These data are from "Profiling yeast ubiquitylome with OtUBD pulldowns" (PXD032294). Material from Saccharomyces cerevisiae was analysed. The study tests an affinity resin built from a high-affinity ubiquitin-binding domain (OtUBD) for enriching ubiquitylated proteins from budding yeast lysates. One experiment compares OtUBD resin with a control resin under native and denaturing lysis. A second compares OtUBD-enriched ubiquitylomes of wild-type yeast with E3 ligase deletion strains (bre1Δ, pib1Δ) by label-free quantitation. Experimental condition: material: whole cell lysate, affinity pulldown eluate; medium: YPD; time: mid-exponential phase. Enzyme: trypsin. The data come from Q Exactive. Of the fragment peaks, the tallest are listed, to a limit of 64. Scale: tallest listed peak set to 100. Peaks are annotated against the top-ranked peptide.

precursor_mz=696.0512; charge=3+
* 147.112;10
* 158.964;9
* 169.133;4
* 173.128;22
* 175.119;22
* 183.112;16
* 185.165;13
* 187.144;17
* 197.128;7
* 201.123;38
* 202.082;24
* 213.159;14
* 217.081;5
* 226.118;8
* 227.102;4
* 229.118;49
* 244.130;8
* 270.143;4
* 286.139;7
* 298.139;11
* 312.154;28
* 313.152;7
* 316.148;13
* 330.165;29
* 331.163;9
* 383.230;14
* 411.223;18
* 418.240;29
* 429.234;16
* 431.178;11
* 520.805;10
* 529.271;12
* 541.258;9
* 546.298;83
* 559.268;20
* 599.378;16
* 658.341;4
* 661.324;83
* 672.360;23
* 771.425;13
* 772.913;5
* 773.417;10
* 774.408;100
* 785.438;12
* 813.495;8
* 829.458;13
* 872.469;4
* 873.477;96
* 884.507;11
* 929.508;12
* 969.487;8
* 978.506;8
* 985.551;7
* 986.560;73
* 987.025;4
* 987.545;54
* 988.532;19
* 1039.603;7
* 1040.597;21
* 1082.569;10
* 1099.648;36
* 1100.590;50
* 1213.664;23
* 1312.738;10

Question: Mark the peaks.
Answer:
y1 +R: 175.119
y4 +GSV: 418.240
y5 +Q: 546.298
y6 +D: 661.324
y6²⁺: 331.163
y7 +L: 774.408
y8 +V: 873.477
y9 +I: 986.560
y10 +I: 1099.648
y14²⁺: 772.913
y15²⁺ +L: 829.458
y17²⁺ +TV: 929.508
y18²⁺ +D: 987.025
b2 +ID: 229.118
b3 +T: 330.165
b4 +V: 429.234
b10: 1100.590
b11 +I: 1213.664
b12 +V: 1312.738
y5-NH3: 529.271
b3-H2O: 312.154
b4-H2O: 411.223
b9-H2O: 969.487
b10-H2O: 1082.569
a2: 201.123
internal-VL-CO: 185.165
internal-VL: 213.159
internal-DT: 217.081
internal-DK: 244.130
internal-DTV-H2O: 298.139
internal-DTV: 316.148
internal-LDSD: 431.178

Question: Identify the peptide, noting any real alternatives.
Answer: IDTVLDSDKIIVLDQGSVR
Probability correct: 99%
Close rivals: none found